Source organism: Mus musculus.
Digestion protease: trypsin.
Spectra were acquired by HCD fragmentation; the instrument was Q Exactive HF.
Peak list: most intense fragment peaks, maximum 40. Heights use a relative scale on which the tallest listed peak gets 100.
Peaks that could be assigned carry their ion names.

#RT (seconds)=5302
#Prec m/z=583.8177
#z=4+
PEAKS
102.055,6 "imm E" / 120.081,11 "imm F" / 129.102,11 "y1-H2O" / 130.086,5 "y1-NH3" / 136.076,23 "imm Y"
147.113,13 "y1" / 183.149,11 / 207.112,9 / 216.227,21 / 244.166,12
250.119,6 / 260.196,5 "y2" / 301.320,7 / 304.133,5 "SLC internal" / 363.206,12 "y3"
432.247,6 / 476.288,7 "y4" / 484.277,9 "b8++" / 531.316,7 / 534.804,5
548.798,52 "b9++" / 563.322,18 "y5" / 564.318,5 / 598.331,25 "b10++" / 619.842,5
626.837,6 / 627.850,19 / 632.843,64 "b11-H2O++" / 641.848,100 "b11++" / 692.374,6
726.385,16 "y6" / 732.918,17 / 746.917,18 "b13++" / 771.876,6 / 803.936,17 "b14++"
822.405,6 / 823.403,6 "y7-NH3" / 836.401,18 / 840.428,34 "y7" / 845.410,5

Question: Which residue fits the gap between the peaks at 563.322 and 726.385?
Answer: Delta = 163.063; match: tyrosine (Y) (residue mass 163.063).

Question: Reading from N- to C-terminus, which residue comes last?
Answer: K, that is, lysine.

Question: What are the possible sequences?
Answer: RPFERLPAEVSPINYSLCLK [0.99]

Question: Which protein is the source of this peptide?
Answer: Puromycin-sensitive aminopeptidase (Npepps, Q11011), residues 50 to 69.

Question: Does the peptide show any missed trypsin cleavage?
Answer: 1: after R5.

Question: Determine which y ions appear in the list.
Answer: y1, y2, y3, y4, y5, y6 and y7.